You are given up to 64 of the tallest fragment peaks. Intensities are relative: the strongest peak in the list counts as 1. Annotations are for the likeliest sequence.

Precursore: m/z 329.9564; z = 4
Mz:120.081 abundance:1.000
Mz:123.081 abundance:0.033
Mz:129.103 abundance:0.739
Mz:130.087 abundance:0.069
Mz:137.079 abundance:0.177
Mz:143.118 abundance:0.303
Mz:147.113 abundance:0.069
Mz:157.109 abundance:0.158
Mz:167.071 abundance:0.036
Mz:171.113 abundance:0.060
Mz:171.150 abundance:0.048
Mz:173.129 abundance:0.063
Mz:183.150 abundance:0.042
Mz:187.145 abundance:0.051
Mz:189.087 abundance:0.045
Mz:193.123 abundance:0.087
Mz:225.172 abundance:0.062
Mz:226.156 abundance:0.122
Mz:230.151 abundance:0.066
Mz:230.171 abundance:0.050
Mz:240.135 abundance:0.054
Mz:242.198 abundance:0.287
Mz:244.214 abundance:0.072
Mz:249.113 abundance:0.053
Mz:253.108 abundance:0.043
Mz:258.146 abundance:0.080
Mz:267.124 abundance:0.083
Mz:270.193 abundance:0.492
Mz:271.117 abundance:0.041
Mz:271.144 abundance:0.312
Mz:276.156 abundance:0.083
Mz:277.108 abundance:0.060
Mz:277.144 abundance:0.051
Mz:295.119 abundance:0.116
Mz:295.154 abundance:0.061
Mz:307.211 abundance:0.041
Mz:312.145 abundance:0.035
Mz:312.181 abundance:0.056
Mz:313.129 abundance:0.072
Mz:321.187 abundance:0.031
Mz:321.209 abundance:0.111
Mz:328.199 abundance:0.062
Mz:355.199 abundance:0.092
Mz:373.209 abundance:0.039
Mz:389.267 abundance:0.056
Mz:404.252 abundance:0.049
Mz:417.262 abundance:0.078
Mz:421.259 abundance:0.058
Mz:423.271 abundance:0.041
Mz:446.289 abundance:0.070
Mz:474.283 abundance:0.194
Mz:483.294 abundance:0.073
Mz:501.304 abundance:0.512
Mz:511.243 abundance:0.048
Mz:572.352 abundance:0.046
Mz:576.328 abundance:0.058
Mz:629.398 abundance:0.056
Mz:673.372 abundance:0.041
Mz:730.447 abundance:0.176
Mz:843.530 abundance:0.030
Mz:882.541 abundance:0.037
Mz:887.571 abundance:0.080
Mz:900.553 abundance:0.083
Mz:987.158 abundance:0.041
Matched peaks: y1 147.113, y2 276.156, y3 404.252, y4 501.304, y5 629.398, y6 730.447, y7 843.530, y8 900.553, b2 270.193, b3 417.262, b4 474.283, y1-H2O 129.103, y1-NH3 130.087, y2-H2O 258.146, y4-H2O 483.294, y8-H2O 882.541, a2 242.198, a3 389.267, a4 446.289, internal GL-CO 143.118, internal GL 171.113, internal KP 226.156, internal TK 230.151, internal PKE 355.199, imm F 120.081
Best candidate: RLFGLTKPKEK
Match confidence: 99%
PTMs: none
Molecular formula: C61H105N17O15
Monoisotopic mass: 1315.7976 Da
Mass error: -0.8 ppm
Matched intensity: 65%
Bond coverage: 9 of 10
From protein: A-kinase anchor protein 13 (AKAP13, Q12802)
Protein positions: 2772-2782
Species: Homo sapiens
Observed mass: 1315.796 Da
Order not shown by the fragments: R1-L2

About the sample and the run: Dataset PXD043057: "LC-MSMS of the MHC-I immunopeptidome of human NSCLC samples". The biological source of the sample is Homo sapiens. Experimental condition: material: lung tumor tissue; clinical group: non-small cell lung carcinoma; extract: MHC class I immunoprecipitation (W6/32), eluted peptides. Enzyme: none (no digestion step). Tandem mass spectra were obtained on orbitrap.